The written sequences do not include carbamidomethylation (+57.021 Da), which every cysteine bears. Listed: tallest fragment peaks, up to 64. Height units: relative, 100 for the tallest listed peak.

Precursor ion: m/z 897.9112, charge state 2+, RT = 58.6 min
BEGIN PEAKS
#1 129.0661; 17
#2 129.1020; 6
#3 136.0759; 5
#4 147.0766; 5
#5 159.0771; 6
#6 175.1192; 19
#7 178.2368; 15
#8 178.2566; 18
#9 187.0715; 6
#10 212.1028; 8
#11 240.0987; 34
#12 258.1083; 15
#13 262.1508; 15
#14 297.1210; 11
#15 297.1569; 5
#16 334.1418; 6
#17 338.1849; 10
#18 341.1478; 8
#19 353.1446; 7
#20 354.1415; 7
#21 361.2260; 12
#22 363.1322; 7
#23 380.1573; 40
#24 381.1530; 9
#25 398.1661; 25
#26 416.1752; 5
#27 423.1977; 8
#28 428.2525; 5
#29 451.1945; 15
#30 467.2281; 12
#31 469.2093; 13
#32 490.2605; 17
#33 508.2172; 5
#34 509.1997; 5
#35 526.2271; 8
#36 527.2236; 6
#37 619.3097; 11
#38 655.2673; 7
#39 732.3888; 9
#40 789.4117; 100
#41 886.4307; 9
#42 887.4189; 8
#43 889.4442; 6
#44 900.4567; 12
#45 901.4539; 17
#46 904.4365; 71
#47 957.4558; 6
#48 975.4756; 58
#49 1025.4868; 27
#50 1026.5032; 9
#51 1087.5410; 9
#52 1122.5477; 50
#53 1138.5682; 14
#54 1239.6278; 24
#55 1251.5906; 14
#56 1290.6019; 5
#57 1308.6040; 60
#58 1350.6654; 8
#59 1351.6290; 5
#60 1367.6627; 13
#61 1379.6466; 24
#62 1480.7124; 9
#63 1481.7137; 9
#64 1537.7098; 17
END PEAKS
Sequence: EQGTAGEFAN(deam)GLEEVSR - 99%
Elemental formula: C74H115N21O31
Calculated monoisotopic mass: 1793.8068 Da
Precursor mass error: +0.6 ppm
Explained intensity: 66%
Protein: ATP synthase subunit delta (atpH, Q2RFX6)
Organism: Moorella thermoacetica
Neutral mass: 1793.808 Da
Residues whose order the peaks leave open: E1-Q2
Annotation: 175.12 y1, 262.15 y2, 361.23 y3, 490.26 y4, 619.31 y5, 732.39 y6, 789.41 y7, 904.44 y8, 975.48 y9, 1122.55 y10, 1251.59 y11, 1308.60 y12, 1379.65 y13, 1480.71 y14, 1537.71 y15, 258.11 b2, 416.18 b4, 886.43 y8-H2O, 887.42 y8-NH3, 957.46 y9-H2O, 1290.60 y12-H2O, 240.10 b2-H2O, 297.12 b3-H2O, 398.17 b4-H2O, 469.21 b5-H2O, 526.23 b6-H2O, 655.27 b7-H2O, 129.07 int AG, 159.08 int GT, 187.07 int GE, 334.14 int GEF, 1481.71 y14 isotope

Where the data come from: The specimen is from Moorella thermoacetica ATCC 39073. Recorded for this sample: strain: ATCC 39073. Cleaved with trypsin. Fragmentation: HCD; instrument: Orbitrap Fusion Lumos.